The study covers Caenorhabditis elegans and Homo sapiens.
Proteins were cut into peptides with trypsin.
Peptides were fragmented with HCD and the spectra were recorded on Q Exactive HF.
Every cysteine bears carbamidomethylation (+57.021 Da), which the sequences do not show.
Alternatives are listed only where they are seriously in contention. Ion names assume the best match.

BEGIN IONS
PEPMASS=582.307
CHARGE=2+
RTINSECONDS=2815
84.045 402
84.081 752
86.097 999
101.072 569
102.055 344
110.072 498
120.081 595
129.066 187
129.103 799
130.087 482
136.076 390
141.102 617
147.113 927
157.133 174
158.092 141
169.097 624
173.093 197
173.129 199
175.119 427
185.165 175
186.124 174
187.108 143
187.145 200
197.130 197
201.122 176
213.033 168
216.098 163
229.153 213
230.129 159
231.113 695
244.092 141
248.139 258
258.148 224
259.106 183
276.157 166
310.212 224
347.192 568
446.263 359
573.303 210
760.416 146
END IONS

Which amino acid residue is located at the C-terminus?
Lysine, symbol K.

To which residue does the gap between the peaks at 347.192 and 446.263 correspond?
Measured gap 99.071 versus residue mass 99.068: a match to valine (V).

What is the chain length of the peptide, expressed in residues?
Length: 10 residues.

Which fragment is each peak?
84.045 (E-H2O immonium), 84.081 (K-NH3 immonium), 101.072 (a1), 102.055 (E immonium), 120.081 (F immonium), 129.103 (y1-H2O), 130.087 (y1-NH3), 147.113 (y1), 248.139 (a2), 258.148 (y2-H2O), 259.106 (b2-NH3), 276.157 (y2), 347.192 (y3), 446.263 (y4), 573.303 (precursor-H2O++), 760.416 (y7)

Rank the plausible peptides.
QFQNTVVAEK 99%

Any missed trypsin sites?
No missed sites.

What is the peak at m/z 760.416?
Identity of m/z 760.416: y7 - the last 7 residues (NTVVAEK), charge 1+.

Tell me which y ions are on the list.
y1, y2, y3, y4 and y7.